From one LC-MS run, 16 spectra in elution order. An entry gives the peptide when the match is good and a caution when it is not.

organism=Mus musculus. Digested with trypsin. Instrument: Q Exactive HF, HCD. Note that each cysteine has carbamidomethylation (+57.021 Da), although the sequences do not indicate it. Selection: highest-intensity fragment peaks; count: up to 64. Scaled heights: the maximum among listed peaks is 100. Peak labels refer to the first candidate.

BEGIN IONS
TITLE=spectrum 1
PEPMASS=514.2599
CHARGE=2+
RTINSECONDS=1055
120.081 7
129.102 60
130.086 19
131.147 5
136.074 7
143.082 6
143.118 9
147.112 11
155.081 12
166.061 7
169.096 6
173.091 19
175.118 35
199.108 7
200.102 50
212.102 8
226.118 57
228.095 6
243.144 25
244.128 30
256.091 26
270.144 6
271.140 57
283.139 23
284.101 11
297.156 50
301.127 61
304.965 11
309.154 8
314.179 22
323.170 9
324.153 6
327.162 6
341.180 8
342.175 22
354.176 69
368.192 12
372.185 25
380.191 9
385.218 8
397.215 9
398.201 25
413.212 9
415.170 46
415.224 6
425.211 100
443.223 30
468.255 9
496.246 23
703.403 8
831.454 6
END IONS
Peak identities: -
Suggested sequence: no peptide assigned

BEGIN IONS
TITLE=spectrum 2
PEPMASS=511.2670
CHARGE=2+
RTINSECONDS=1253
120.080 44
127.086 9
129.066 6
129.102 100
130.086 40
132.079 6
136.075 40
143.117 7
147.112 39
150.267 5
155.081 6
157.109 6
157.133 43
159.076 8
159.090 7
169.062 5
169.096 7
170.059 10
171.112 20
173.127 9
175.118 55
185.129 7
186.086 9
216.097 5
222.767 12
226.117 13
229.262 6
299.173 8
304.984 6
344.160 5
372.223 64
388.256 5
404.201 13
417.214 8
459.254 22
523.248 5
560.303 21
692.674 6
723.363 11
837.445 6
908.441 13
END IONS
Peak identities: -
Suggested sequence: unassigned

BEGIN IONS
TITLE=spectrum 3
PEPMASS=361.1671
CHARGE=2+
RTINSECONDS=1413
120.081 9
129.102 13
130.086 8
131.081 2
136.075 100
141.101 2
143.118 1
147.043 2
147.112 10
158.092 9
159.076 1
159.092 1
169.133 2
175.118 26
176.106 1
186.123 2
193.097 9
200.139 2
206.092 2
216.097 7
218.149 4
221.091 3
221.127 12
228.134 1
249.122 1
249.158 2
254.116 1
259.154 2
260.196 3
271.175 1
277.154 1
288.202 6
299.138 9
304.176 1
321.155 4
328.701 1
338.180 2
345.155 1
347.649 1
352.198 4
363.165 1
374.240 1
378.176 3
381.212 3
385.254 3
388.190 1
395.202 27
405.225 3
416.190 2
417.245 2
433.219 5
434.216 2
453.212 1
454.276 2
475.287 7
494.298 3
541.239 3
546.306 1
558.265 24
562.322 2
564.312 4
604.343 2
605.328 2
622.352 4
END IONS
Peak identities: -
Suggested sequence: no reliable match

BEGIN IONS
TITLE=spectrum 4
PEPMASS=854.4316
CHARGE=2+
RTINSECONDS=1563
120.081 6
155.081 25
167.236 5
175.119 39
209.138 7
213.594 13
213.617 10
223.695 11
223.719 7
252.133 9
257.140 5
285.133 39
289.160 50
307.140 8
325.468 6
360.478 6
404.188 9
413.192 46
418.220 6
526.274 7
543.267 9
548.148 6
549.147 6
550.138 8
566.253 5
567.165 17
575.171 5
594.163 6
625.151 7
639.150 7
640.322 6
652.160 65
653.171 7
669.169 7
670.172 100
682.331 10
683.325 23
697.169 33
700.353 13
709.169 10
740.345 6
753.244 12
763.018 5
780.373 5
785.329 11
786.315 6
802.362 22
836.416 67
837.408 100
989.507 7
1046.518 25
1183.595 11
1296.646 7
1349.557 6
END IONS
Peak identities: -
Suggested sequence: no confident match

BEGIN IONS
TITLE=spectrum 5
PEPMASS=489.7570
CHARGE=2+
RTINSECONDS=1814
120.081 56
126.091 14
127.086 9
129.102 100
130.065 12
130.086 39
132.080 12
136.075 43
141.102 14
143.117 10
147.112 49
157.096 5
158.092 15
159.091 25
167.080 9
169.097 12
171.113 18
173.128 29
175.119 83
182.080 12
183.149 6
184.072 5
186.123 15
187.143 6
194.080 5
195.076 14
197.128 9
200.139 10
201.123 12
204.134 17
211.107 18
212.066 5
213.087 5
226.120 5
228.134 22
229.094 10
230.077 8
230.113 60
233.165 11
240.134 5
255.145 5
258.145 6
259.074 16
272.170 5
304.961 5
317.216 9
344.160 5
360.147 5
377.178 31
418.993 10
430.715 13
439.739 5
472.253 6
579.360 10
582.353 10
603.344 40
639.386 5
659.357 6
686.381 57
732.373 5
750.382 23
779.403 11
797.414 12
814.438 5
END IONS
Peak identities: -
Suggested sequence: not identified

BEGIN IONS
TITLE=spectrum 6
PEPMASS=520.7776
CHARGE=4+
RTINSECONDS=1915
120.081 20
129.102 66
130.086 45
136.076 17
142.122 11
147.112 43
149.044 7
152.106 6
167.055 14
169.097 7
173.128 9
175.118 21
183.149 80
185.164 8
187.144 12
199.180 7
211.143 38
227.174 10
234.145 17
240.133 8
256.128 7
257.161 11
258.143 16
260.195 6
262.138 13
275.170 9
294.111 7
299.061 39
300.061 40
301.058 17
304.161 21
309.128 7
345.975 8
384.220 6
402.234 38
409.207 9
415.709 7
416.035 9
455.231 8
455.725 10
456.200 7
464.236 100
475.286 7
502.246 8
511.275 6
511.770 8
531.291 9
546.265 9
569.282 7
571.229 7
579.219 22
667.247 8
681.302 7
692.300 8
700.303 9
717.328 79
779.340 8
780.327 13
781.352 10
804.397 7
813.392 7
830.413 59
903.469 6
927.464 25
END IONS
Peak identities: -
Suggested sequence: unidentified

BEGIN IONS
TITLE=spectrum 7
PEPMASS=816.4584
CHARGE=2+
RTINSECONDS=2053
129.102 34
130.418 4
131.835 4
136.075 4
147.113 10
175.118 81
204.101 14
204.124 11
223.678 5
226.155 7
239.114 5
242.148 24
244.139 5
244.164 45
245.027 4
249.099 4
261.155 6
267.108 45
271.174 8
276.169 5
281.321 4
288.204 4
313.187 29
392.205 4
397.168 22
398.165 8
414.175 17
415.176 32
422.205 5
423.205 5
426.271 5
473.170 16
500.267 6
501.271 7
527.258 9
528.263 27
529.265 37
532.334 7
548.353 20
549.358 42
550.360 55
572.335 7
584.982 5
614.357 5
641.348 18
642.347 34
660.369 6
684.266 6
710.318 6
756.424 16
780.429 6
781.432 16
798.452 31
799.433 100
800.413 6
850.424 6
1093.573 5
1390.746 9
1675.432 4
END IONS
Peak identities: -
Suggested sequence: unassigned

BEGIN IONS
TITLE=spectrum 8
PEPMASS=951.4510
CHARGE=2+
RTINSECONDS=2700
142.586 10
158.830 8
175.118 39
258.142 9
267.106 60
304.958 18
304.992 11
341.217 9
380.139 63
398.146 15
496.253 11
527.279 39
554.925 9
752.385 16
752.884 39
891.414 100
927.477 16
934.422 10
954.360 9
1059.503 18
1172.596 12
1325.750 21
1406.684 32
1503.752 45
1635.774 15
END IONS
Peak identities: -
Suggested sequence: no reliable match

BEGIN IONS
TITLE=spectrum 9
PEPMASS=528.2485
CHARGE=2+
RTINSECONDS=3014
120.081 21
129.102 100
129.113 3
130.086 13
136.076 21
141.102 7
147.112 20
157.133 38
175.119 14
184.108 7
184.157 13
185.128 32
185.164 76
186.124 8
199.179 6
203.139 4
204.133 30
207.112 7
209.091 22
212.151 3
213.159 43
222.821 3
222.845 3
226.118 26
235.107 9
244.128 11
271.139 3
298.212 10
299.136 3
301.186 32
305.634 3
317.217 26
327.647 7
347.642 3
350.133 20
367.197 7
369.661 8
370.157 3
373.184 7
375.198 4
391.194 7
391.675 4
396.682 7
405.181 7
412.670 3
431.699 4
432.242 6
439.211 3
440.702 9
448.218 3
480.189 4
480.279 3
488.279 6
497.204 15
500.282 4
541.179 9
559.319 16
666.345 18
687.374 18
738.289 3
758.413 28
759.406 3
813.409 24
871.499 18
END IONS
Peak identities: -
Suggested sequence: no reliable match

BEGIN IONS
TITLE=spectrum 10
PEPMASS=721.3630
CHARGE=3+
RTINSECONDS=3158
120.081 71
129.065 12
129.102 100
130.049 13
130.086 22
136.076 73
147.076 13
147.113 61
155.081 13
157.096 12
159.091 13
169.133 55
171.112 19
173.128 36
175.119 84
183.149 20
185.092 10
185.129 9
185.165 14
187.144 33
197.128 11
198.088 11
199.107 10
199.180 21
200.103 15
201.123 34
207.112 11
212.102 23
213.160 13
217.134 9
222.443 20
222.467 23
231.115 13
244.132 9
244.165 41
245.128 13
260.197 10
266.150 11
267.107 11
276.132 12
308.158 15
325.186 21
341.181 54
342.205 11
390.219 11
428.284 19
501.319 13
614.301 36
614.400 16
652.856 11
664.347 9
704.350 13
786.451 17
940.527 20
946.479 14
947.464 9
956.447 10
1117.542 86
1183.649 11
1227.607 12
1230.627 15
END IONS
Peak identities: -
Suggested sequence: no peptide assigned

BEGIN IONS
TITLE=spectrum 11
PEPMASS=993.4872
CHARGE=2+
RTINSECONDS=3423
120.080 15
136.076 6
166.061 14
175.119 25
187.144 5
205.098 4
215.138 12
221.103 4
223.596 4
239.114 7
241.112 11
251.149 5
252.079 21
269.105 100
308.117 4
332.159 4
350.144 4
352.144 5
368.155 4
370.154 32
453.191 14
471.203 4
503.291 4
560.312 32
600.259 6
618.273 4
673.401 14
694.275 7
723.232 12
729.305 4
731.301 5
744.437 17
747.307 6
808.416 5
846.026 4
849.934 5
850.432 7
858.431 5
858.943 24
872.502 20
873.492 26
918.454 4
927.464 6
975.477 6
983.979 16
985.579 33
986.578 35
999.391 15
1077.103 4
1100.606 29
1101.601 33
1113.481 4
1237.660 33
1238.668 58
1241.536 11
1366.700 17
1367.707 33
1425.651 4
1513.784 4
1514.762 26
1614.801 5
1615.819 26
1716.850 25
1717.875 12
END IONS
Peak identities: -
Suggested sequence: none found

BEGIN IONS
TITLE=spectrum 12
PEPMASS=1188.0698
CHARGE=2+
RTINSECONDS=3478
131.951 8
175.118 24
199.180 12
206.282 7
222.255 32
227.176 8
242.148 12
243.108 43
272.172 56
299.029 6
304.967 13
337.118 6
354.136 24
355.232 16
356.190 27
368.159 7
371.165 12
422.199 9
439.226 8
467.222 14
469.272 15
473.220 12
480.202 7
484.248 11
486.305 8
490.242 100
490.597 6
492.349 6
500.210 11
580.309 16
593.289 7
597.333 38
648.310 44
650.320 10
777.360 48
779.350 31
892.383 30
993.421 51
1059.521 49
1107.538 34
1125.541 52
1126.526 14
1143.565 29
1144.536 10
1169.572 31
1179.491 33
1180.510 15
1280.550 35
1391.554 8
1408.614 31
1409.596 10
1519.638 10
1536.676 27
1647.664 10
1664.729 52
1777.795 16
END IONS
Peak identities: 490.242 y4, 1664.729 y14, 993.421 y9, 777.360 y7, 648.310 y6, 243.108 int QN, 597.333 b5, 1280.550 y11, 1179.491 y10, 1408.614 y12, 892.383 y8, 356.190 int LQN, 1536.676 y13, 175.118 y1, 1777.795 y15, 355.232 b3, 580.309 b5-NH3, 469.272 b4, 242.148 int LQ, 199.180 a2, 371.165 int QNQ, 473.220 y4-NH3, 484.248 int LQNQ, 1519.638 y13-NH3, 227.176 b2
Suggested sequence: LLQNQIQQQTWTDEGTPSMR via the M+1 peak
Assignment confidence: 90%
Also possible: -
Molecular formula: C100H160N30O35S; Theoretical neutral mass: 2373.1383 Da; Order not shown by the fragments: G15-T16, P17-M19

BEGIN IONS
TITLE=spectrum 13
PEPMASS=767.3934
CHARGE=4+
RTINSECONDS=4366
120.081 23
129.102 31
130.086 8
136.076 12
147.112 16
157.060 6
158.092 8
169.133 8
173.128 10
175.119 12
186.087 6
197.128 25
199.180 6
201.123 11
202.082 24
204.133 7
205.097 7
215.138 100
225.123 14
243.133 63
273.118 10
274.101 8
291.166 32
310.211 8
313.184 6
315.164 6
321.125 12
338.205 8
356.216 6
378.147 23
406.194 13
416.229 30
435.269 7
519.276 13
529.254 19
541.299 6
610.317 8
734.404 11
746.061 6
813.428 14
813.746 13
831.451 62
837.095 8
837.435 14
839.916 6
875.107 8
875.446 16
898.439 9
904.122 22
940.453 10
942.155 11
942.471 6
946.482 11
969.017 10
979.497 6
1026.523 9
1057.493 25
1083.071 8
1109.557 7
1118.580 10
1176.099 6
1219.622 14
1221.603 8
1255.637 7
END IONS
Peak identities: -
Suggested sequence: unidentified

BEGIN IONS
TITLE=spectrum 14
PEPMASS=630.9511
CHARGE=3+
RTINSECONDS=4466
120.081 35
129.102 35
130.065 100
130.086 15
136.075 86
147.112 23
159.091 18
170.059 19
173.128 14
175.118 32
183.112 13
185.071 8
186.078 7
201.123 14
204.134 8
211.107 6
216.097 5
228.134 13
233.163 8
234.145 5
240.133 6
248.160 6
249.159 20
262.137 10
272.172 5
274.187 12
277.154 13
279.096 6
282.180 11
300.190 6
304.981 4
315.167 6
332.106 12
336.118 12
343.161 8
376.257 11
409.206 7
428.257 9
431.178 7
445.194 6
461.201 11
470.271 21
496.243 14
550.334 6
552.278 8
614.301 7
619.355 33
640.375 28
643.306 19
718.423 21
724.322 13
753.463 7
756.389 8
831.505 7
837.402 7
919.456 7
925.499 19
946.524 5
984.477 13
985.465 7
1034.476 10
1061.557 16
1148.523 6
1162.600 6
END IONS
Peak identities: -
Suggested sequence: no confident match

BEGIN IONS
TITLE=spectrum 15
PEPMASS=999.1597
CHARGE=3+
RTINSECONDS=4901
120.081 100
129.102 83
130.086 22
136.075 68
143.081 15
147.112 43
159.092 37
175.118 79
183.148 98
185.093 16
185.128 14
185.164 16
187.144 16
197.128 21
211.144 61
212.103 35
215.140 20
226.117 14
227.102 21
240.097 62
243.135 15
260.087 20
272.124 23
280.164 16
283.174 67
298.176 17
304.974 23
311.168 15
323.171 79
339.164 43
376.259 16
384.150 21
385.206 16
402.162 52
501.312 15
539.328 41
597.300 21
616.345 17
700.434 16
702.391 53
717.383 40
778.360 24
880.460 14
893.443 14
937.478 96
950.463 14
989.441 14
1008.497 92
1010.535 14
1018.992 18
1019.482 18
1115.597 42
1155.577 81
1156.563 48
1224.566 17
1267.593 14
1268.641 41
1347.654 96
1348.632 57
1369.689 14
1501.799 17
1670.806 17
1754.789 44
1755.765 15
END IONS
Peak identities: -
Suggested sequence: unassigned

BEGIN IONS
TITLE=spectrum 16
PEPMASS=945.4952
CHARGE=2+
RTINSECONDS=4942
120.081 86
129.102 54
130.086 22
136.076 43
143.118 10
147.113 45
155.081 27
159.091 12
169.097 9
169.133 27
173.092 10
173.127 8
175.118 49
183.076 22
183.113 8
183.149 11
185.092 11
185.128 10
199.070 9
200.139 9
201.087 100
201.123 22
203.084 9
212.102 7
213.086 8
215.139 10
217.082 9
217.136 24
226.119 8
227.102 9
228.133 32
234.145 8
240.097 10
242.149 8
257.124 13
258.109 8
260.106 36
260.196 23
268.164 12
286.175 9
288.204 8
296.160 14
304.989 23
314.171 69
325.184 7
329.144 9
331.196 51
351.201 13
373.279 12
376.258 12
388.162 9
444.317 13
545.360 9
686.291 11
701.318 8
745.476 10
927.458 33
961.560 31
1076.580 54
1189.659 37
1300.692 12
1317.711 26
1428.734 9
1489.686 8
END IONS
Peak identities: -
Suggested sequence: no peptide assigned